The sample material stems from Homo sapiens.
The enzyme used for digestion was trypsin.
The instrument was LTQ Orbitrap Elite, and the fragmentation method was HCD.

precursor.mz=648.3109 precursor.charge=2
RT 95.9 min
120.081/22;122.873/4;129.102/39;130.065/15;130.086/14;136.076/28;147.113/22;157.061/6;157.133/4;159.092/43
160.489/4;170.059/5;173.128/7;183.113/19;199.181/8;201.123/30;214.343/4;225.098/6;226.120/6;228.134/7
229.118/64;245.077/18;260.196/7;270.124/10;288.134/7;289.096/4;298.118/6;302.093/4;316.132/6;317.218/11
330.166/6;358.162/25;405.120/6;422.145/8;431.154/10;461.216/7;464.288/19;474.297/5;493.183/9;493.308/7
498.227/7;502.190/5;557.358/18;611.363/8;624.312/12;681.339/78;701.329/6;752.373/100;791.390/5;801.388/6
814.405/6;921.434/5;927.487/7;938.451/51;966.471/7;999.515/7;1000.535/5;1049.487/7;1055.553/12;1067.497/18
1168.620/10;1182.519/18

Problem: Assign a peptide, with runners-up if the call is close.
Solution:
- LDEWAGC[+57.0215]FGIK (very strong, 99%)

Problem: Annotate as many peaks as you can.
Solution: 120.081 is F immonium | 129.102 is y1-H2O | 130.086 is y1-NH3 | 147.113 is y1 | 159.092 is W immonium | 201.123 is a2 | 229.118 is b2 | 245.077 is internal DE | 260.196 is y2 | 289.096 is internal AGC[+57.0215] | 317.218 is y3 | 330.166 is a3 | 358.162 is b3 | 431.154 is internal DEW | 461.216 is y8-NH3 2+ | 464.288 is y4 | 502.190 is internal DEWA | 624.312 is y5 | 681.339 is y6 | 752.373 is y7 | 921.434 is y8-NH3 | 938.451 is y8 | 1049.487 is y9-H2O | 1067.497 is y9 | 1182.519 is y10

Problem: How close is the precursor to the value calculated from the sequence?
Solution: Taking 648.3081 as the calculated m/z, the error equals +4.3 ppm.

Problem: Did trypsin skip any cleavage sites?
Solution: Missed cleavages: none.